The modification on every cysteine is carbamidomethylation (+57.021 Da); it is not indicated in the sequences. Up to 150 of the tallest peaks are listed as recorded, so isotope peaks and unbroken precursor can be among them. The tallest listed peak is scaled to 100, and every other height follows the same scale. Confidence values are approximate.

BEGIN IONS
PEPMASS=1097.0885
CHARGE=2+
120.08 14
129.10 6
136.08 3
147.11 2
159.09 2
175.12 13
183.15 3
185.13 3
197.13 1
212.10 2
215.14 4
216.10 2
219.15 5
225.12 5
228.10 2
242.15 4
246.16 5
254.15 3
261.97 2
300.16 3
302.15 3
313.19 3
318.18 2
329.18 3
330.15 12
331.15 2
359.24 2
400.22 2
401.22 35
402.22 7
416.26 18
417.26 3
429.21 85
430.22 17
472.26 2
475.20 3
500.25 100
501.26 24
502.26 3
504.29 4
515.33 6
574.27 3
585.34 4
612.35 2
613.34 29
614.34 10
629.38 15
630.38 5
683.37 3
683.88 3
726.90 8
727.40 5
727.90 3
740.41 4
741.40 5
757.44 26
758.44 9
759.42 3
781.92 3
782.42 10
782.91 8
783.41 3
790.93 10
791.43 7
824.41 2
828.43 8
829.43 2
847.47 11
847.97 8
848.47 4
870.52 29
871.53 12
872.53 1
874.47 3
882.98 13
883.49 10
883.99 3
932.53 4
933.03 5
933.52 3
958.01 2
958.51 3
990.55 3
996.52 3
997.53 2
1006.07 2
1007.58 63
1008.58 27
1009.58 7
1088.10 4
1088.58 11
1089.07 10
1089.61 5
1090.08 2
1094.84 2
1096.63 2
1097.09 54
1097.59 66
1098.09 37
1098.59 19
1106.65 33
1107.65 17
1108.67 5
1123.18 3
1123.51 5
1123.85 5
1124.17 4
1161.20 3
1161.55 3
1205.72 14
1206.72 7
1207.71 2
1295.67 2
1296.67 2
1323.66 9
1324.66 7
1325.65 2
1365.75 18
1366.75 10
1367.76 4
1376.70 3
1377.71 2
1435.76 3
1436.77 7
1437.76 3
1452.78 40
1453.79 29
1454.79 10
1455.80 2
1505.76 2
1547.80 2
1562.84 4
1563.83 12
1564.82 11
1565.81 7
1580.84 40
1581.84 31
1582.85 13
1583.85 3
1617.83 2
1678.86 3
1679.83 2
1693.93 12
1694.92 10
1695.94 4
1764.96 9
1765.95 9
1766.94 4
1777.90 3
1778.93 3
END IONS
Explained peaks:
175.12	y1
246.16	y2
359.24	y3
416.26	y4
515.33	y5
629.38	y6
757.44	y7
870.52	y8
1007.58	y9
1106.65	y10
1205.72	y11
1365.75	y12
683.37	y12(2+)
1452.78	y13
726.90	y13(2+)
1580.84	y14
790.93	y14(2+)
1693.93	y15
847.47	y15(2+)
1764.96	y16
882.98	y16(2+)
932.53	y17(2+)
1006.07	y18(2+)
330.15	b3
429.21	b4
500.25	b5
613.34	b6
741.40	b7
828.43	b8
1323.66	b12
1678.86	b15
1777.90	b16
612.35	y6-NH3
740.41	y7-NH3
990.55	y9-NH3
1435.76	y13-NH3
1562.84	y14-H2O
1563.83	y14-NH3
781.92	y14-H2O(2+)
782.42	y14-NH3(2+)
874.47	y16-NH3(2+)
302.15	a3
401.22	a4
472.26	a5
585.34	a6
1295.67	a12
1088.58	prec-NH3(2+)
1097.09	prec(2+)
185.13	int(AI)
216.10	int(QS)
242.15	int(IQ)
313.19	int(AIQ)
318.18	int(AFV)
329.18	int(IQS)
400.22	int(AIQS)
475.20	int(QSCV)
120.08	immonium F
331.15	b3 iso1
402.22	a4 iso1
417.26	y4 iso1
430.22	b4 iso1
501.26	b5 iso1
502.26	b5 iso2
614.34	b6 iso1
630.38	y6 iso1
683.88	y12(2+) iso1
727.40	y13(2+) iso1
727.90	y13(2+) iso2
758.44	y7 iso1
782.91	y14-NH3(2+) iso1
783.41	y14-NH3(2+) iso2
791.43	y14(2+) iso1
829.43	b8 iso1
847.97	y15(2+) iso1
848.47	y15(2+) iso2
871.53	y8 iso1
872.53	y8 iso2
883.49	y16(2+) iso1
883.99	y16(2+) iso2
933.03	y17(2+) iso1
1008.58	y9 iso1
1009.58	y9 iso2
1089.07	prec-NH3(2+) iso1
1097.59	prec(2+) iso1
1098.09	prec(2+) iso2
1098.59	prec(2+) iso3
1107.65	y10 iso1
1206.72	y11 iso1
1296.67	a12 iso1
1324.66	b12 iso1
1325.65	b12 iso2
1366.75	y12 iso1
1367.76	y12 iso2
1453.79	y13 iso1
1454.79	y13 iso2
1455.80	y13 iso3
1564.82	y14-NH3 iso1
1565.81	y14-NH3 iso2
1581.84	y14 iso1
1582.85	y14 iso2
1583.85	y14 iso3
1694.92	y15 iso1
1765.95	y16 iso1
Top hit: [Gln->pyro-Glu]-QAFVAIQSCVVHLQNVGLAR
Est. probability: 0.99
PTMs: cyclisation to pyroglutamate on the N-terminus
Explained intensity: 90%
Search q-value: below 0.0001
Neutral mass: 2192.162 Da
Order not fixed by the main ion series: Q1-A2

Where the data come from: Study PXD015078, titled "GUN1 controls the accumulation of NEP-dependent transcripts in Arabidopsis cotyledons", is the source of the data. Sample source (organism): Arabidopsis thaliana. Sample details: strain: Col-0; genotype: wild type; material: seedlings (cotyledons); treatment: none (no lincomycin); time: 6 days after sowing; extract: soluble protein fraction. The peptides result from digestion with trypsin. Measurements were performed with Q Exactive as the instrument.